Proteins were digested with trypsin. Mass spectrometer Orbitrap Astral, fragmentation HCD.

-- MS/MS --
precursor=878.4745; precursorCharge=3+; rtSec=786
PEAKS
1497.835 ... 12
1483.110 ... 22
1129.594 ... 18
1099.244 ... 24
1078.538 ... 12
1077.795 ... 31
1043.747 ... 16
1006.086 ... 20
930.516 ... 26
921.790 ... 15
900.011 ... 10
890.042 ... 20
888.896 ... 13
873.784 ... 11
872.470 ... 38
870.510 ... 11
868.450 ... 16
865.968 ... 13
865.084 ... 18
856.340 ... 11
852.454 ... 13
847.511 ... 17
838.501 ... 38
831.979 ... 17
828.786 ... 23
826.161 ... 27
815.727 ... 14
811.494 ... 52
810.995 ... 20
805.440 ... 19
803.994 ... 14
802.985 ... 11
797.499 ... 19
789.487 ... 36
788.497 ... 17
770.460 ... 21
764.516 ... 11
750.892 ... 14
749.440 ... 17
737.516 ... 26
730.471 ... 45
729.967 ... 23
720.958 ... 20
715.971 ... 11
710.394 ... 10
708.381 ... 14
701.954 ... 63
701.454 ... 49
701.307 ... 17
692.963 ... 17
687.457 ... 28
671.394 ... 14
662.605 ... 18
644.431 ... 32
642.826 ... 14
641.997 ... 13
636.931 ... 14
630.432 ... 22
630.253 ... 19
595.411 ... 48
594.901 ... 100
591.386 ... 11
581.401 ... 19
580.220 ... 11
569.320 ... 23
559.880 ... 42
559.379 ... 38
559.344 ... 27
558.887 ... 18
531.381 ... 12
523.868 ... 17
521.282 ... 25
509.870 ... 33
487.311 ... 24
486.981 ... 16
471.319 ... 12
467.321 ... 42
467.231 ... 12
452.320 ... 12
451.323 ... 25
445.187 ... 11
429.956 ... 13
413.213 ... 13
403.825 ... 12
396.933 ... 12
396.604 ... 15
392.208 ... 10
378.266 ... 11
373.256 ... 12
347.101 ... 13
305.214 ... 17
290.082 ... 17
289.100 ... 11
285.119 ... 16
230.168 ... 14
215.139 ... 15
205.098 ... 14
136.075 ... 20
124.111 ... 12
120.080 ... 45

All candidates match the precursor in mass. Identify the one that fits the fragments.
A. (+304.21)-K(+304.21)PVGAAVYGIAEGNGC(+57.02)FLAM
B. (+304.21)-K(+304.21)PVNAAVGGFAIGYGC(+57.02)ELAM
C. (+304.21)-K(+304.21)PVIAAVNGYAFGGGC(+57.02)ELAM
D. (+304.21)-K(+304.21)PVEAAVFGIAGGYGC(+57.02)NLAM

Choice C, (+304.21)-K(+304.21)PVIAAVNGYAFGGGC(+57.02)ELAM. How many b and y ions does each candidate match? 2 for A, 4 for B, 10 for C and 3 for D.

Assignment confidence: 99%
Matched peaks:
mz,ion
737.516,b1
467.321,b3++
523.868,b4++
559.379,b5++
594.901,b6++
644.431,b7++
701.454,b8++
729.967,b9++
811.494,b10++
1006.086,b15++
720.958,b9-H2O++
802.985,b10-NH3++
838.501,b11-NH3++
872.470,precursor-H2O+++
347.101,internal-GC(+57.02)E
120.080,immonium F
136.075,immonium Y
305.214,whole tag
559.880,b5++ M+1
701.954,b8++ M+1